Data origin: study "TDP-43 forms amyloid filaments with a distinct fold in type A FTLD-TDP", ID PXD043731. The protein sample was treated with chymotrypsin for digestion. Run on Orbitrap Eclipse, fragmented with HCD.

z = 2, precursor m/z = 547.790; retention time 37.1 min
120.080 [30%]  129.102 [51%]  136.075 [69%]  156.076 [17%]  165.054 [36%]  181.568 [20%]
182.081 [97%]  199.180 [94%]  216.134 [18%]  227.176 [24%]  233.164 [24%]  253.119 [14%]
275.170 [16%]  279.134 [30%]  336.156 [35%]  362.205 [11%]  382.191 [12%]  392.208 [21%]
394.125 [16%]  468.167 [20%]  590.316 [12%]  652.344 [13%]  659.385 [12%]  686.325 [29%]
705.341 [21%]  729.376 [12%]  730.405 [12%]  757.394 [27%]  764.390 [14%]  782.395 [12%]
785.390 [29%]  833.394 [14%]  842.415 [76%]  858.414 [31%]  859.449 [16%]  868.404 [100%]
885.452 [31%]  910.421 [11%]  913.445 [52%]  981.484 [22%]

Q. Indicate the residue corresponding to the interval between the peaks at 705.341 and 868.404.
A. The step is 163.063; tyrosine (Y) has residue mass 163.063 and matches it.

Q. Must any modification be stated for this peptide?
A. No modification to report.

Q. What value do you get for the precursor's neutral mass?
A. 1093.565 Da, the result of (m/z minus 1.00728) times 2.

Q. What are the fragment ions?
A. y2 +KQ (275.17); y3 +S (362.21); y5 +DL (590.32); y6 +D (705.34); y7 +Y (868.40); y8 +I (981.48); b2 +II (227.18); a2 (199.18); internal YDD (394.13); imm(Y) (136.08)

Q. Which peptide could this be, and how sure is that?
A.
- IIYDDLSKQ (prob. 99%)